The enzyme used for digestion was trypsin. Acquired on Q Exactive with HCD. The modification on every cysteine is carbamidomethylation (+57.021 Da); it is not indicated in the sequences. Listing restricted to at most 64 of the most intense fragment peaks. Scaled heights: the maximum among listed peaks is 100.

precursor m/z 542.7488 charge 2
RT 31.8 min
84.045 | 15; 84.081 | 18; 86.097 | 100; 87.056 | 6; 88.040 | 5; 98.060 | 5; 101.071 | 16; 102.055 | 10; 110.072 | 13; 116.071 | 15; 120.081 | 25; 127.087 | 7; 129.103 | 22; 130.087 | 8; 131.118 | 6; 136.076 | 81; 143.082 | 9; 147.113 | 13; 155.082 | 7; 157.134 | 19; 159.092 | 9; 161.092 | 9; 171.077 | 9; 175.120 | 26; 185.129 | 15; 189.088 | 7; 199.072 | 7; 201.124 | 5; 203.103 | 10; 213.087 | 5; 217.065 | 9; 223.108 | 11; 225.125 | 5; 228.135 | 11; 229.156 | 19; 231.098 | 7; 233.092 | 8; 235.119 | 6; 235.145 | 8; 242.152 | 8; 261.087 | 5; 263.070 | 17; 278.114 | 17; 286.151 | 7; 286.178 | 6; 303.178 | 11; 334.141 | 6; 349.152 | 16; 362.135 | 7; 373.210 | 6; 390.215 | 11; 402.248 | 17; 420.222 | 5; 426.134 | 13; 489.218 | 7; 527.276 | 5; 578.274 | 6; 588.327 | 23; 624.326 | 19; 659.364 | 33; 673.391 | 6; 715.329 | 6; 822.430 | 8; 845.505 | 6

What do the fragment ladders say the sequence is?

Given a precursor m/z of 542.7488 and a charge of 2+, the neutral mass equals 1083.483 Da.

We read the y series from the C-terminus, starting from water plus a proton (19.018):
y1 175.120: +156.102 = R
y2 303.178: +128.058 = Q
y3 402.248: +99.070 = V
y4 588.327: +186.079 = W
y5 659.364: +71.037 = A
y6 822.430: +163.066 = Y
Final y -> MH+: 262.06 = tentatively D + M(+15.99), order unknown

b-ion ladder, read starting at the N-terminus, from a single proton (1.007):
b2 263.070: +262.063 = tentatively D + M(+15.99), or M + M, order unknown
b3 426.134: +163.064 = Y

So far the sequence reads (262.063 Da)YAWVQR, with masses in place of the unread parts.

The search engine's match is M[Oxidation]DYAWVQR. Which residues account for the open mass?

262.063: M[Oxidation]D, 262.062 by calculation
Total: 1083.481 Da calculated, 1083.483 Da from the precursor.

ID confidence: near certain, 99%
Marked peaks:
m/z 136.076: imm. Y
m/z 659.364: y5
m/z 175.120: y1
m/z 588.327: y4
m/z 402.248: y3
m/z 263.070: b2
m/z 101.071: imm. Q
m/z 84.045: imm. Q-NH3
m/z 426.134: b3
m/z 303.178: y2
m/z 159.092: imm. W
m/z 822.430: y6
m/z 362.135: b3-CH4SO
m/z 199.072: b2-CH4SO
m/z 286.151: y2-NH3
m/z 88.040: imm. D